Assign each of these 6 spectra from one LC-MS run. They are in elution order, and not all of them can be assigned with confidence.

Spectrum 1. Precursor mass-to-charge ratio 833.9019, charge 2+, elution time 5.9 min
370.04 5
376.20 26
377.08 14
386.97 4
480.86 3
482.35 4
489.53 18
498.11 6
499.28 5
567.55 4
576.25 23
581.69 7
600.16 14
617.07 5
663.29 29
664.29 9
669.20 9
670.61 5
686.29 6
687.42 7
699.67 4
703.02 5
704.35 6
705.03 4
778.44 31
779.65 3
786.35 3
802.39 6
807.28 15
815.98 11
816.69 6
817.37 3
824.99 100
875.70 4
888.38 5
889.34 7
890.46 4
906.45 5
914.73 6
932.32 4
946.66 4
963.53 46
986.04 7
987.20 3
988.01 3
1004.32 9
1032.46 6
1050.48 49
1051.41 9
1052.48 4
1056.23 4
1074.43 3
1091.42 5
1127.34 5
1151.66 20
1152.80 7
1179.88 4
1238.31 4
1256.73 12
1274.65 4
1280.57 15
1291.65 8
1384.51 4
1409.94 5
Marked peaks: 376.20 is y1 +K(tmt) | 663.29 is y4 +SSL | 778.44 is y5 +D | 906.45 is y6 +Q | 963.53 is y7 +G | 482.35 is y7 2+ | 1050.48 is y8 +S | 1151.66 is y9 +T | 1280.57 is y10 +E | 617.07 is b5 | 704.35 is b6 +S | 889.34 is b8 +GQ | 1004.32 is b9 +D | 1091.42 is b10 +S | 1291.65 is b12 +SL | 888.38 is y6-H2O | 1032.46 is y8-H2O | 370.04 is b3-NH3 | 498.11 is b4-H2O | 600.16 is b5-NH3 | 686.29 is b6-H2O | 1074.43 is b10-NH3 | 576.25 is y3 or y9 2+ | 824.99 is precursor-H2O 2+ | 664.29 is y4 isotope | 890.46 is b8 isotope | 1051.41 is y8 isotope | 1152.80 is y9 isotope
Match: QEEETSGQDSSLK(tmt) (0.99)
Calculated monoisotopic mass: 1665.7896 Da
Share of listed intensity explained: 68%
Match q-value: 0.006
Observed mass: 1665.789 Da
Order taken from the database: Q1-E3, S11-L12

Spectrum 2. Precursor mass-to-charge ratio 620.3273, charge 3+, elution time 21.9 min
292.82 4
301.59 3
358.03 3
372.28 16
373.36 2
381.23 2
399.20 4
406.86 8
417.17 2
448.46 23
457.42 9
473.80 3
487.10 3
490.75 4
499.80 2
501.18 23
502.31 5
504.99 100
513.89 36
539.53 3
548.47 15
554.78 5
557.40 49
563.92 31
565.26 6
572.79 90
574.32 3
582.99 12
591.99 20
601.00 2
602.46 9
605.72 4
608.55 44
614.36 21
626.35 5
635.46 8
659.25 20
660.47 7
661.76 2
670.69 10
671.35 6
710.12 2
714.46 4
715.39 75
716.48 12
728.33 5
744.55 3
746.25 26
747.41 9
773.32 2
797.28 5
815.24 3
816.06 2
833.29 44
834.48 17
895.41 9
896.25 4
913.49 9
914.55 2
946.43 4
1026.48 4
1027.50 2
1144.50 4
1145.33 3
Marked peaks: 372.28 is y3 +NT(-h2o)R | 501.18 is y4 +E | 659.25 is y6 +SA | 746.25 is y7 +S | 833.29 is y8 +S | 417.17 is y8 2+ | 946.43 is y9 +I | 473.80 is y9 2+ | 1144.50 is y11 +PT | 572.79 is y11 2+ | 715.39 is b5 | 913.49 is b7 +PT | 457.42 is b7 2+ | 1026.48 is b8 +I | 513.89 is b8 2+ | 557.40 is b9 2+ +S | 563.92 is y11-H2O 2+ | 895.41 is b7-H2O | 504.99 is b8-H2O 2+ | 548.47 is b9-H2O 2+ | 591.99 is b10-H2O 2+ | 635.46 is b11-H2O 2+ | 574.32 is a4 | 614.36 is precursor-H2O 3+ | 373.36 is y3 isotope | 502.31 is y4 isotope | 716.48 is b5 isotope | 747.41 is y7 isotope | 834.48 is y8 isotope | 896.25 is b7-H2O isotope | 914.55 is b7 isotope | 1027.50 is b8 isotope | 1145.33 is y11 isotope
Match: (tmt)-SSTPLPTISSSAENT(-h2o)R (0.60) / (tmt)-SSTPLPTISSS(-h2o)AENTR (0.15) / (tmt)-SSTPLPTISS(-h2o)SAENTR (0.10)
Observed mass: 1857.960 Da

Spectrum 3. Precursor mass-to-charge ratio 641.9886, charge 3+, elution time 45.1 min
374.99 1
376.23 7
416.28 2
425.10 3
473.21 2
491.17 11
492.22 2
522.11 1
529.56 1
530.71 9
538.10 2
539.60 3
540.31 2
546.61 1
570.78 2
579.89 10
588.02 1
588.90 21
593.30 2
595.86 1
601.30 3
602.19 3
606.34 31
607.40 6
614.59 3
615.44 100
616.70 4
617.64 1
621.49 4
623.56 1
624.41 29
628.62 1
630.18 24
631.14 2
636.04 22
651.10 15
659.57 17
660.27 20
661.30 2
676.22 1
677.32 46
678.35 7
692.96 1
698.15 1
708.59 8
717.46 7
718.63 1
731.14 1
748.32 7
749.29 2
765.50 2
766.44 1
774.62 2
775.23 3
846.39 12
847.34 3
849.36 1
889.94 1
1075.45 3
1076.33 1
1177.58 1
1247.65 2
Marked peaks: 376.23 is y1 +K(tmt) | 491.17 is y2 +D | 606.34 is y3 +D | 677.32 is y4 +A | 748.32 is y5 +A | 849.36 is y6 +T | 425.10 is y6 2+ | 539.60 is y8 2+ +NN(deam) | 846.39 is b5 | 1075.45 is b7 +NN(deam) | 588.90 is b8 2+ +T | 624.41 is b9 2+ +A | 659.57 is b10 2+ +A | 717.46 is b11 2+ +D | 416.28 is y6-H2O 2+ | 530.71 is y8-H2O 2+ | 579.89 is b8-H2O 2+ | 615.44 is b9-H2O 2+ | 651.10 is b10-H2O 2+ | 636.04 is precursor-H2O 3+ | 492.22 is y2 isotope | 607.40 is y3 isotope | 678.35 is y4 isotope | 749.29 is y5 isotope | 847.34 is b5 isotope | 1076.33 is b7 isotope
Match: (tmt)-LGEMWNN(deam)TAADDK(tmt) (0.55) / (tmt)-LGEMWN(deam)NTAADDK(tmt) (0.45)
Observed mass: 1922.944 Da

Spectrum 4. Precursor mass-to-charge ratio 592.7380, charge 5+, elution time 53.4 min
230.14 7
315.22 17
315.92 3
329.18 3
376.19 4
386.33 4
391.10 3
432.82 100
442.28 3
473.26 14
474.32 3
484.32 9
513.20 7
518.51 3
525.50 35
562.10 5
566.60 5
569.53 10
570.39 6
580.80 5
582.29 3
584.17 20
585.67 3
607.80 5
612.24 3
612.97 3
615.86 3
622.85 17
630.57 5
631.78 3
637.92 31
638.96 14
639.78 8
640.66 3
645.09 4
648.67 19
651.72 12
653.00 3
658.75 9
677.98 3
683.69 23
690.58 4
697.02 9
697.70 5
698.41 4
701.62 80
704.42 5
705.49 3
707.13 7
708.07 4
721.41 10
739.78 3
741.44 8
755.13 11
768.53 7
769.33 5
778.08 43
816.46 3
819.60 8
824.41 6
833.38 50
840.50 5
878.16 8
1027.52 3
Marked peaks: no ion series assigned
Match: no reliable match
Observed mass: 2958.654 Da

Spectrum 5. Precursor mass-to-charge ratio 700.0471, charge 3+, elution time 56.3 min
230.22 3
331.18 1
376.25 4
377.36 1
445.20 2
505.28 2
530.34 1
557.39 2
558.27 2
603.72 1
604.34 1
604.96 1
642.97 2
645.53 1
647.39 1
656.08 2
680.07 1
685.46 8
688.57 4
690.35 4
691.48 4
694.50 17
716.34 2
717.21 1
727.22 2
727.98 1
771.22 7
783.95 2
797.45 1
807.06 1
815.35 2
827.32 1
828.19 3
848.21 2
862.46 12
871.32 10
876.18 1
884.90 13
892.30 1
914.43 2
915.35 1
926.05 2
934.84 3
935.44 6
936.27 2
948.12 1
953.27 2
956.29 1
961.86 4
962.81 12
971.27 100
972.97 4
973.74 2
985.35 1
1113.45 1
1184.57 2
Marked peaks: no ion series assigned
Match: no confident match
Observed mass: 2097.119 Da

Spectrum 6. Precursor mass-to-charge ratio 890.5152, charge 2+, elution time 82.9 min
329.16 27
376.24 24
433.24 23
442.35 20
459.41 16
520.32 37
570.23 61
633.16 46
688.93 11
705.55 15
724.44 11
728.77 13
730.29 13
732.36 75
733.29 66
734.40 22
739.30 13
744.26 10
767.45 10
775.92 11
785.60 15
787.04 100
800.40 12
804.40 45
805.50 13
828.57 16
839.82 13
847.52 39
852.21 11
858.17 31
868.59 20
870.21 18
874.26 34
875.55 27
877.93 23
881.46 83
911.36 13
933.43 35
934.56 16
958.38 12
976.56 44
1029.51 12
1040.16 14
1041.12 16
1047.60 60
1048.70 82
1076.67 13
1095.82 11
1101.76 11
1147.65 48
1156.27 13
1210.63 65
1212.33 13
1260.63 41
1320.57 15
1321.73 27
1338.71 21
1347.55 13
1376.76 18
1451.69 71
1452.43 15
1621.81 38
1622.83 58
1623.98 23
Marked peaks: 376.24 is y1 +K(tmt) | 433.24 is y2 +G | 520.32 is y3 +S | 633.16 is y4 +L | 732.36 is y5 +V | 847.52 is y6 +D | 976.56 is y7 +E | 1047.60 is y8 +A | 1210.63 is y9 +Y | 1338.71 is y10 +Q | 1451.69 is y11 +L | 329.16 is b1 +(tmt)-V | 442.35 is b2 +L | 570.23 is b3 +Q | 804.40 is b5 +YA | 933.43 is b6 +E | 1048.70 is b7 +D | 1147.65 is b8 +V | 1260.63 is b9 +L | 1347.55 is b10 +S | 958.38 is y7-H2O | 1029.51 is y8-H2O | 1320.57 is y10-H2O | 881.46 is precursor-H2O 2+ | 805.50 is b5 isotope | 934.56 is b6 isotope
Match: (tmt)-VLQYAEDVLSGK(tmt) (0.99)
Calculated monoisotopic mass: 1779.0184 Da
Share of listed intensity explained: 56%
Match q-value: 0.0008
Observed mass: 1779.016 Da
Termini: one end was not made by the enzyme
Order taken from the database: none

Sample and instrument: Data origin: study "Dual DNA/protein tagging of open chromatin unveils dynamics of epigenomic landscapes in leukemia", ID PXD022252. Sample: Homo sapiens. Conditions of this sample: material: nuclear lysate; extract: streptavidin enrichment of biotin-tagged chromatin proteins. Enzyme used for proteolysis: trypsin. MS instrument: LTQ Orbitrap | fragmentation: CID. Expect fragment mass errors of up to 0.5 m/z.